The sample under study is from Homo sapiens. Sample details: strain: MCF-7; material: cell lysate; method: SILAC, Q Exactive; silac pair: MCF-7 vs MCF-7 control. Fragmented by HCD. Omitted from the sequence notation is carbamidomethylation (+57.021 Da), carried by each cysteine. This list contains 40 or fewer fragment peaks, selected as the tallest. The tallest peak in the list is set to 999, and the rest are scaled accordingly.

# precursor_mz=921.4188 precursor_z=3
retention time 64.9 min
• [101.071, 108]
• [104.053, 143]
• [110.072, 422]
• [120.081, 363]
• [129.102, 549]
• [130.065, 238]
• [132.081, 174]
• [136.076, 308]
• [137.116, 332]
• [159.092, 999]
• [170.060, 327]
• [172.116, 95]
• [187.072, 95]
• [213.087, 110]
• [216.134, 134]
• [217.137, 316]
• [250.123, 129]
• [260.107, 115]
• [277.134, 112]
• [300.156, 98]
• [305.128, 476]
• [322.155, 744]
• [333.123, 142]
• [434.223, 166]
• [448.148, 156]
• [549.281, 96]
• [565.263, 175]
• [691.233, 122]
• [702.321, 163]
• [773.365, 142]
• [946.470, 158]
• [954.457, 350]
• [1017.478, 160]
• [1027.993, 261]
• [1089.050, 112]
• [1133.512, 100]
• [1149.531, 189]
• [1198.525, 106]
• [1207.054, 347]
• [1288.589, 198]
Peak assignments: {"y4": 434.223, "y5": 565.263, "y6": 702.321, "y7": 773.365, "y9": 1017.478, "y17++": 954.457, "y18++": 1027.993, "y20++": 1149.531, "y21++": 1207.054, "y22++": 1288.589, "y21-NH3++": 1198.525, "b5-NH3": 691.233, "a2": 322.155, "int SK": 216.134, "imm(M)": 104.053, "imm(H)": 110.072, "imm(F)": 120.081, "imm(Y)": 136.076, "imm(W)": 159.092}
Proposed peptide: WYDNEFGYSNRVVDLMAHMASKE (prob. 90%)
Modifications: none
Monoisotopic mass: 2761.2265 Da
Bond coverage: 10 of 22
From protein: Glyceraldehyde-3-phosphate dehydrogenase (GAPDH, P04406)
Organism: Homo sapiens
Neutral mass: 2761.235 Da